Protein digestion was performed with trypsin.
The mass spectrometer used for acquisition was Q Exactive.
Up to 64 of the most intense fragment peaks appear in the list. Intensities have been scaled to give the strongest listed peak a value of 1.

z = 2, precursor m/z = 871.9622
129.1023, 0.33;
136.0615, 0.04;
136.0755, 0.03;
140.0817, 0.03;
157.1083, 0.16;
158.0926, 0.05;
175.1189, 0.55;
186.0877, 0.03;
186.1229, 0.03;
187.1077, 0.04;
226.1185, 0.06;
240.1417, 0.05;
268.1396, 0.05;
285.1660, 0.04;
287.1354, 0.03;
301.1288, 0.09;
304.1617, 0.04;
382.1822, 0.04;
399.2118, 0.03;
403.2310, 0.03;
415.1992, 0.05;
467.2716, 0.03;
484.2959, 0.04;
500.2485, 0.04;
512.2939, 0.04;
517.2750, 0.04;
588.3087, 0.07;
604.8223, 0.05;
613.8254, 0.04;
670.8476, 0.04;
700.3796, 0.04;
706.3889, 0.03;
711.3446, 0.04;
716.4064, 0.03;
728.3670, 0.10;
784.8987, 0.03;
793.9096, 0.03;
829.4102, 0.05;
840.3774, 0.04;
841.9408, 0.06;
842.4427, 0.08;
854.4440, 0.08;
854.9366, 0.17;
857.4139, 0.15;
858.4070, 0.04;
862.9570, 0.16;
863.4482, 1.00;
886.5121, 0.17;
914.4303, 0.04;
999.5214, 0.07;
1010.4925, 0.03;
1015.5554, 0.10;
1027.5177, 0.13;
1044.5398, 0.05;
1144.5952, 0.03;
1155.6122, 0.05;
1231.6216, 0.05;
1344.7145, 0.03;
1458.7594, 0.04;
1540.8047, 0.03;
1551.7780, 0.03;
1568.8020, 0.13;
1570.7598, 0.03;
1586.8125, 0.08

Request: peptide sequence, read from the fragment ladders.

A precursor at m/z 871.9622 with charge 2+ means a neutral mass of 1741.910 Da.

The y-ion series, read from the C-terminus, with a start of 19.018 (water plus a proton):
y1 175.1189: +156.1011 = R
y2 304.1617: +129.0428 = E
y3 403.2310: +99.0693 = V
y4 517.2750: +114.0440 = N
y5 588.3087: +71.0337 = A
y6 716.4064: +128.0977 = K
y8 886.5121: +170.1057 = maybe A + V, or G + L/I; order not shown
y9 1015.5554: +129.0433 = E
y10 1144.5952: +129.0398 = E
y11 1231.6216: +87.0264 = S
y12 1344.7145: +113.0929 = L/I
y13 1458.7594: +114.0449 = N
y14 1586.8125: +128.0531 = Q
How far from the last y ion to MH+? 156.10 = R

b ions, from the N-terminus, starting at a proton (1.007):
b2 285.1660: +284.1587 = maybe Q + R; order not shown
b3 399.2118: +114.0458 = N
b4 512.2939: +113.0821 = L/I
b6 728.3670: +216.0731 = maybe D + T, or E + S; order not shown
b7 857.4139: +129.0469 = E
b8 914.4303: +57.0164 = G
b9 1027.5177: +113.0874 = L/I
b10 1155.6122: +128.0945 = K
b(n) 1568.8020: +413.1898 = residues left unassigned
Gap between the last b ion and the whole peptide (MH+, less water): 156.10 = R

The matched sequence, RQNLSEEGLKANVER, has a theoretical mass of 1741.907 Da. These steps cannot tell L from I.

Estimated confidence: firm
Ion assignments: [(863.45, "parent-NH3++"), (175.12, "y(1)"), (886.51, "y(8)"), (862.96, "parent-H2O++"), (157.11, "y(1)-H2O"), (857.41, "b(7)"), (1568.80, "b(14)"), (1027.52, "b(9)"), (728.37, "b(6)"), (1015.56, "y(9)"), (1586.81, "y(14)"), (999.52, "a(9)"), (588.31, "y(5)"), (1155.61, "b(10)"), (1231.62, "y(11)"), (268.14, "b(2)-NH3"), (604.82, "b(11)-H2O++"), (829.41, "a(7)"), (158.09, "y(1)-NH3"), (914.43, "b(8)"), (1458.76, "y(13)"), (285.17, "b(2)"), (670.85, "b(12)++"), (500.25, "y(4)-NH3"), (613.83, "b(11)++"), (517.28, "y(4)"), (512.29, "b(4)"), (840.38, "b(7)-NH3"), (484.30, "a(4)"), (304.16, "y(2)"), (382.18, "b(3)-NH3"), (711.34, "b(6)-NH3"), (1551.78, "b(14)-NH3"), (399.21, "b(3)"), (1010.49, "b(9)-NH3"), (716.41, "y(6)"), (287.14, "y(2)-NH3"), (784.90, "b(14)++"), (793.91, "y(14)++"), (1144.60, "y(10)"), (1344.71, "y(12)"), (186.09, "int AN"), (403.23, "y(3)"), (1540.80, "a(14)")]